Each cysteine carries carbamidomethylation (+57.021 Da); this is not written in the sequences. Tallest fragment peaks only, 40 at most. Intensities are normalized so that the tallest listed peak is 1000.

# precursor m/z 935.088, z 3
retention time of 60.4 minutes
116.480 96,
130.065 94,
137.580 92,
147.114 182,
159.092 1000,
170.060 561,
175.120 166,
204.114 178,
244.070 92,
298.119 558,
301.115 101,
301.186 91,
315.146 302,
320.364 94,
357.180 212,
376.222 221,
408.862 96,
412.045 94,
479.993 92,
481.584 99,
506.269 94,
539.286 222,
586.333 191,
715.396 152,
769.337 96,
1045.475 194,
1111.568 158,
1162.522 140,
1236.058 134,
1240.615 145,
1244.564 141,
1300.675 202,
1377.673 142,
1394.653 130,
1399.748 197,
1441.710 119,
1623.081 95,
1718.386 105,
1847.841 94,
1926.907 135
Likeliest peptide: WQEGNVFSCSVMHEALHNHYTQK isolated at M+1
Confidence: good
Modifications: only the fixed ones; Elemental formula: C122H176N36O37S2; Matched intensity: 45%; Bonds covered: 7 of 22; Observed mass: 2802.242 Da (M+1 peak); Residues the ladder does not order: W1-Q2, E3-M12, A15-H19, T21-Q22
Annotated peaks: {"imm W": 159.092, "b2-NH3+": 298.119, "b2+": 315.146, "y4+": 539.286, "y3+": 376.222, "y1+": 147.114, "y9+": 1111.568, "y10+": 1240.615, "y11+": 1377.673, "y21++": 1244.564, "y21-NH3++": 1236.058, "internal EGN": 301.115}

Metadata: The biological source of the sample is Homo sapiens. The enzyme used for digestion was trypsin. Precursors were fragmented using HCD.